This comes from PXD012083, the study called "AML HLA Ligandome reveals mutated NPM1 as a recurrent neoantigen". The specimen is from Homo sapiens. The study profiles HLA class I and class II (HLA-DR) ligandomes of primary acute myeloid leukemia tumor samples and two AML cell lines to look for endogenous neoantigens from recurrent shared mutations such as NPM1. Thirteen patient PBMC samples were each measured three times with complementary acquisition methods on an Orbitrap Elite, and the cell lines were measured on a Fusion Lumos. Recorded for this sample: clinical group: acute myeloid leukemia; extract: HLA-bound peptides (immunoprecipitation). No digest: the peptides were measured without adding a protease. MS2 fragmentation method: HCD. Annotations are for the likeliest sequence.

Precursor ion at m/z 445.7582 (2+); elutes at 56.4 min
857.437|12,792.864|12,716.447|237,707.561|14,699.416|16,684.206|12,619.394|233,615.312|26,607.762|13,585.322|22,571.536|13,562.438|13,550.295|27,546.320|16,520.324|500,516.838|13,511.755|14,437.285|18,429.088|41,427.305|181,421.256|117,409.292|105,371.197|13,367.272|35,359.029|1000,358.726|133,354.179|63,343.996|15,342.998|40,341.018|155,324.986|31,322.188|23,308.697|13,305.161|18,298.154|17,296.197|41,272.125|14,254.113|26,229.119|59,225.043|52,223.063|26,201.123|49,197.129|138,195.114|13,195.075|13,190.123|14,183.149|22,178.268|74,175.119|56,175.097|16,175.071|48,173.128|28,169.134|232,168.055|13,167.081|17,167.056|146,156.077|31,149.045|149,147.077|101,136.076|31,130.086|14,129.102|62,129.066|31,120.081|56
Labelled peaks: immonium F at 120.081; a2 at 147.077; b2 at 175.071; y1 at 175.119; b3-H2O at 254.113; b3 at 272.125; internal-PVV at 296.197; y2-NH3 at 305.161; y2 at 322.188; y6++ at 358.726; b4 at 371.197; y3 at 421.256; y4 at 520.324; y5 at 619.394; y6-NH3 at 699.416; y6 at 716.447
Sequences that fit:
1. SSPVVVFR (99%)
PTMs: none | Chemical formula: C41H67N11O11 | Precursor mass error: -0.3 ppm | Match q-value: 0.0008 | Measured neutral mass: 889.502 Da